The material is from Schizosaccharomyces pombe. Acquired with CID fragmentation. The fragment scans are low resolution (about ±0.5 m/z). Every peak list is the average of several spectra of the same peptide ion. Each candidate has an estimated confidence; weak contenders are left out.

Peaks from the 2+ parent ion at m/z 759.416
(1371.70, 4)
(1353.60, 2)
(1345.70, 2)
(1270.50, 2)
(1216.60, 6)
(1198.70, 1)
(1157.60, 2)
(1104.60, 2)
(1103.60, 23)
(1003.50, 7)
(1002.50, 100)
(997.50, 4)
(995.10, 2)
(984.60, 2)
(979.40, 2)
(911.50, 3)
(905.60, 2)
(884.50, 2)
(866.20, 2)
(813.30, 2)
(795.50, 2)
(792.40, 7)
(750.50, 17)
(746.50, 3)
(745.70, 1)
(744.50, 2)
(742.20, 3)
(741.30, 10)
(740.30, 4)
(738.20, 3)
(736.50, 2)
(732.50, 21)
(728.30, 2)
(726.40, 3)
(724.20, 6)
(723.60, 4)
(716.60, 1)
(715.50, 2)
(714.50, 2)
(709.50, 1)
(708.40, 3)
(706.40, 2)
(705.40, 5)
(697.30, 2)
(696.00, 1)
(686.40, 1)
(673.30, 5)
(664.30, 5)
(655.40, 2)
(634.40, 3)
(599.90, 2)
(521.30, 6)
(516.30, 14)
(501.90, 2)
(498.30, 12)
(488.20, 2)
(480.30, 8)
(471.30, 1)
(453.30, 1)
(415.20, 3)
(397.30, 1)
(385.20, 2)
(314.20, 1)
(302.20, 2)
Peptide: TAELTPLSALC(+57.02)LTK
Estimated confidence: secure
Modifications: carbamidomethylation on C11 | Calculated monoisotopic mass: 1516.8171 Da | Taxon: Schizosaccharomyces pombe
Interpreted peaks: y4 521.30 | y5 634.40 | y6 705.40 | y7 792.40 | y9 1002.50 | y10 1103.60 | y11 1216.60 | y12^2 673.30 | b3 302.20 | b4 415.20 | b5 516.30 | b7 726.40 | b9 884.50 | b10 997.50 | b11 1157.60 | b13 1371.70 | y11-H2O^2 599.90 | b5-H2O 498.30 | b7-H2O 708.40 | b10-H2O 979.40 | p-H2O^2 750.50 | y6 13C 706.40 | b7-H2O 13C 709.50 | y9 13C 1003.50 | y10 13C 1104.60